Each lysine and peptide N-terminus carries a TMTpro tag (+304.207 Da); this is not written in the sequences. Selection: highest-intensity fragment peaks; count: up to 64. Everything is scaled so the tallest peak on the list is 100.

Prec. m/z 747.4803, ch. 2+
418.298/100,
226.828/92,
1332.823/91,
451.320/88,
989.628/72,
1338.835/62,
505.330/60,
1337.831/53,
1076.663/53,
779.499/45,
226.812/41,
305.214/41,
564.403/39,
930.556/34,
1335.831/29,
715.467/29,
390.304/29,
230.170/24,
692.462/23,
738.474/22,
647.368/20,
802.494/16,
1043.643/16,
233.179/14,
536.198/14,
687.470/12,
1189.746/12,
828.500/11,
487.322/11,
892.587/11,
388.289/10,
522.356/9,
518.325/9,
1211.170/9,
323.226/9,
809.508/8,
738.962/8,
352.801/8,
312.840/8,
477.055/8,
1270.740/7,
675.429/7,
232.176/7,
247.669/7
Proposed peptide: LSPLSQLK
Probability: 99%
Modified residues: only the fixed ones; Calculated monoisotopic mass: 1492.9474 Da; Explained intensity: 55%; Backbone bonds with an ion: 6 of 7; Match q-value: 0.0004; Protein: Putative soluble lytic transglycosylase (mltE, Q6MNV6); Position in protein: 49-56; Species: Bdellovibrio bacteriovorus; Measured neutral mass: 1492.946 Da; Residues the ladder does not order: P3-L4
Matched peaks:
* 305.214 = cleaved tag
* 390.304 = a_1
* 418.298 = b_1
* 451.320 = y_1
* 487.322 = b_2-H2O
* 505.330 = b_2
* 564.403 = y_2
* 675.429 = y_3-NH3
* 687.470 = a_4
* 692.462 = y_3
* 715.467 = b_4
* 738.474 = precursor-H2O^2+
* 738.962 = precursor-NH3^2+
* 779.499 = y_4
* 802.494 = b_5
* 930.556 = b_6
* 989.628 = y_6
* 1043.643 = b_7
* 1076.663 = y_7

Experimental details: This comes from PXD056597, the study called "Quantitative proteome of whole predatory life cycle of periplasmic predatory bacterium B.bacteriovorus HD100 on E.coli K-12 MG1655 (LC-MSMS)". This sample is of Bdellovibrio bacteriovorus HD100 origin. Experimental condition: strain: HD100 and K-12 MG1655; material: cell pellet; genotype: wild type; medium: Ca/HEPES buffer. Digestion: trypsin. The spectra were recorded on Orbitrap Fusion Lumos.